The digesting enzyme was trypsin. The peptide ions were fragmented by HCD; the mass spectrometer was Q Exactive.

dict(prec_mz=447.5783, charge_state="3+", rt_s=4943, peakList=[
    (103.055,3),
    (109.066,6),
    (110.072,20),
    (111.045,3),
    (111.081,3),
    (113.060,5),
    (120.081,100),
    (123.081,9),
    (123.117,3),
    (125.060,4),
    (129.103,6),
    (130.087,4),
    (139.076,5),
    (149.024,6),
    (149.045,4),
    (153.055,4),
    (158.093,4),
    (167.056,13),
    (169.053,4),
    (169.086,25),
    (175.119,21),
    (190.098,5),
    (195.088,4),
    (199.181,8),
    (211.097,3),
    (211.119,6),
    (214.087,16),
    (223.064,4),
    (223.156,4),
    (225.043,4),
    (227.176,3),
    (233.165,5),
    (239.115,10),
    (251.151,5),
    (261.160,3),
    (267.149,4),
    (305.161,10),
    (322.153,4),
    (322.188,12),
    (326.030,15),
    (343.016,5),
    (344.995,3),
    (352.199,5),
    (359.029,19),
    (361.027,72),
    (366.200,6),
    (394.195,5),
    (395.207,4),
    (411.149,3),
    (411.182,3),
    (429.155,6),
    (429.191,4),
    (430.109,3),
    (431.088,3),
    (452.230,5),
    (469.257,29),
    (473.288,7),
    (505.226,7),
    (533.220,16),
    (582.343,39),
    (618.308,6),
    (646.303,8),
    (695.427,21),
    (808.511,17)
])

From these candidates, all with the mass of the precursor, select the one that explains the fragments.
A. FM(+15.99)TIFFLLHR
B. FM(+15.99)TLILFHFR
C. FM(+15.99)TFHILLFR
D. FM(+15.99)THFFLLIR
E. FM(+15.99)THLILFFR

E

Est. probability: 0.99
Annotation: 110.072 imm H, 120.081 imm F, 158.093 y1-NH3, 175.119 y1, 199.181 LI-CO internal, 211.119 TH-CO internal, 223.156 HL-CO internal, 227.176 LI internal, 233.165 LF-CO internal, 239.115 TH internal, 251.151 HL internal, 261.160 LF internal, 305.161 y2-NH3, 322.188 y2, 352.199 THL internal, 452.230 y3-NH3, 469.257 y3, 473.288 y7++, 505.226 a4, 533.220 b4, 582.343 y4, 618.308 a5, 646.303 b5, 695.427 y5, 808.511 y6